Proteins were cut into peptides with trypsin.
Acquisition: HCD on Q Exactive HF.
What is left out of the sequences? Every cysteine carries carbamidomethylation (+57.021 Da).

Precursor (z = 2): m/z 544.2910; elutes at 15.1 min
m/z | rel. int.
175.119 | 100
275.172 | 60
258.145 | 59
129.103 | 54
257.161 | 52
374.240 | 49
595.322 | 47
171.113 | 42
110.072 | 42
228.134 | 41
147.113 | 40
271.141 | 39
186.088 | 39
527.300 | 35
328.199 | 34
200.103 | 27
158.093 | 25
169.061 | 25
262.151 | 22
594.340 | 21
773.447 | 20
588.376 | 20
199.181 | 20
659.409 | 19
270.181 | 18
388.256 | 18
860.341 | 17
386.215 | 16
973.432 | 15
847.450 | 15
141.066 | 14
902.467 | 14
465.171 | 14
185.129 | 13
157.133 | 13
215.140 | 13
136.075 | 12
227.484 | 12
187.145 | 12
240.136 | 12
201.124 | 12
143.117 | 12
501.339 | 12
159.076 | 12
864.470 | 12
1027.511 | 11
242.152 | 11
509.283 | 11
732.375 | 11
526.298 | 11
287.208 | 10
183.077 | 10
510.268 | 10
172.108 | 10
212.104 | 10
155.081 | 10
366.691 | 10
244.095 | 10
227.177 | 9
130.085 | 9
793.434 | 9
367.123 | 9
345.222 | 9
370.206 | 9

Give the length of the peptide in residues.
Residue count: 10.

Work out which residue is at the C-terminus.
K = lysine.

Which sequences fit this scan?
ANENASLLQK, very high

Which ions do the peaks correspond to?
129.103 y1-H2O, 130.085 y1-NH3, 147.113 y1, 158.093 a2, 169.061 b2-NH3, 186.088 b2, 257.161 y2-H2O, 258.145 y2-NH3, 275.172 y2, 388.256 y3, 501.339 y4, 588.376 y5, 659.409 y6, 773.447 y7